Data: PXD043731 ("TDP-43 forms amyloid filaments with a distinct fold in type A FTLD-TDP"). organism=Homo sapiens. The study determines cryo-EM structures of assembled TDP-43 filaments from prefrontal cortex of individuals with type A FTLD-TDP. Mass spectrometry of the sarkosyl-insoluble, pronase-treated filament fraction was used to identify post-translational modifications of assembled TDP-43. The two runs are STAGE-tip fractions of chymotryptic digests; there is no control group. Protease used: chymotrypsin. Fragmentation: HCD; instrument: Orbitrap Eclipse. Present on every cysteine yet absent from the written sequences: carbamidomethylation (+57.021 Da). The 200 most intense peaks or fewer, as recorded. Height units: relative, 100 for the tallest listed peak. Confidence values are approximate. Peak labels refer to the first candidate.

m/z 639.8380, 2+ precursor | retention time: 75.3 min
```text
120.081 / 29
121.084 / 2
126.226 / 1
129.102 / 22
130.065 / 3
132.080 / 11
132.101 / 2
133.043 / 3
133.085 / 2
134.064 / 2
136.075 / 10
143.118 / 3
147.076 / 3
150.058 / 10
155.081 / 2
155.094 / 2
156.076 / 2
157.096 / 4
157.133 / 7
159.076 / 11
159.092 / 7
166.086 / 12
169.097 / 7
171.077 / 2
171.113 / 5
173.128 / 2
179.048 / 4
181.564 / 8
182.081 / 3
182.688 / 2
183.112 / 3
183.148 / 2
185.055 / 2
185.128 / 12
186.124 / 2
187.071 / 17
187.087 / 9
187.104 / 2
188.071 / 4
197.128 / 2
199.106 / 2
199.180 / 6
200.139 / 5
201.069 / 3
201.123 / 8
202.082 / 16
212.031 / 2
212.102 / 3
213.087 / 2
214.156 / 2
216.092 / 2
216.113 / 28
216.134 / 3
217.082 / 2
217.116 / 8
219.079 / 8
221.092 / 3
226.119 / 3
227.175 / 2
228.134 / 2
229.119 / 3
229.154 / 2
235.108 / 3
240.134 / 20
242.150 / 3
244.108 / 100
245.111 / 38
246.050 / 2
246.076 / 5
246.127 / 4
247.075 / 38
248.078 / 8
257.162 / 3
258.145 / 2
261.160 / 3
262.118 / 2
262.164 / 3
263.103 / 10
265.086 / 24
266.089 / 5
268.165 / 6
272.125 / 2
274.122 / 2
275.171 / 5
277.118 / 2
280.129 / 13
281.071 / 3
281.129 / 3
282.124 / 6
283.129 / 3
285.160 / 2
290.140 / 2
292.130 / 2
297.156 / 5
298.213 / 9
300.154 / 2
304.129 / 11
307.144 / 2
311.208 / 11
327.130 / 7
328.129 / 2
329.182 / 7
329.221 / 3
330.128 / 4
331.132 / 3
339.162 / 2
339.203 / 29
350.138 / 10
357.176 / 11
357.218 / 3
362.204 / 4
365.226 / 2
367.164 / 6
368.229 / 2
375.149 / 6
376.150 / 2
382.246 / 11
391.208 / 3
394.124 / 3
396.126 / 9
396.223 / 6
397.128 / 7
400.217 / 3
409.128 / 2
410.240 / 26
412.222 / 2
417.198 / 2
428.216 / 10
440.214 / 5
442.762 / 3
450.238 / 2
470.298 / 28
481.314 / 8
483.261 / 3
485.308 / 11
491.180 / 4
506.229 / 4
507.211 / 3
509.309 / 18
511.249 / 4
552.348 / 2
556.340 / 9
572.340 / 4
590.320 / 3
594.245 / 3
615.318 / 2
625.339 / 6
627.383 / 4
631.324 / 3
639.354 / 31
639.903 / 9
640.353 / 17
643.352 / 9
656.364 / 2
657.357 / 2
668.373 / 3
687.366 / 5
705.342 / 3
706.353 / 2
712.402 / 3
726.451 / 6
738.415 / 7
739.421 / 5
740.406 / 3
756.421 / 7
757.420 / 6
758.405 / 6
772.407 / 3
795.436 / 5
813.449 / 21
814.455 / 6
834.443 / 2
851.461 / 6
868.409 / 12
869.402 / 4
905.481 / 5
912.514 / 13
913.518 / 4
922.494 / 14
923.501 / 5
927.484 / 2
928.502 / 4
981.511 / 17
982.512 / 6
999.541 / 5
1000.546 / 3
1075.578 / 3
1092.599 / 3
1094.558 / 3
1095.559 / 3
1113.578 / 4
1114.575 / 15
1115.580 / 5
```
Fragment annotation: 120.081 [immonium F], 121.084 [immonium F isotope], 159.076 [a2], 166.086 [y1], 187.071 [b2], 240.134 [SIG-H2O internal], 242.150 [AGL internal], 258.145 [SIG internal], 262.118 [y2-H2O], 263.103 [y2-NH3], 280.129 [y2], 329.182 [a4], 339.162 [b4-H2O], 350.138 [y3-NH3], 357.176 [b4], 367.164 [y3], 400.217 [a5], 428.216 [b5], 506.229 [y5-NH3], 625.339 [b7-H2O], 631.324 [prec-NH3++], 643.352 [b7], 705.342 [y7-H2O], 738.415 [b8-H2O], 739.421 [b8-H2O isotope], 756.421 [b8], 757.420 [b8 isotope], 795.436 [b9-H2O], 813.449 [b9], 814.455 [b9 isotope], 834.443 [y8-NH3], 851.461 [y8], 905.481 [y9-NH3], 912.514 [b10], 913.518 [b10 isotope], 922.494 [y9], 923.501 [y9 isotope], 999.541 [b11], 1000.546 [b11 isotope], 1075.578 [y11-NH3], 1092.599 [y11], 1095.559 [b12-H2O], 1113.578 [b12]
Possible peptides:
* DAGLAKSIGVSNF [0.99]
Modified residues: none | Chemical formula: C56H91N15O19 | Theoretical neutral mass: 1277.6616 Da | Matched intensity: 24% | Backbone bonds with an ion: 9 of 12 | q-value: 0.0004 | Neutral mass: 1277.661 Da | Termini: one end was not made by the enzyme | Order taken from the database: D1-A2, G3-L4, K6-S7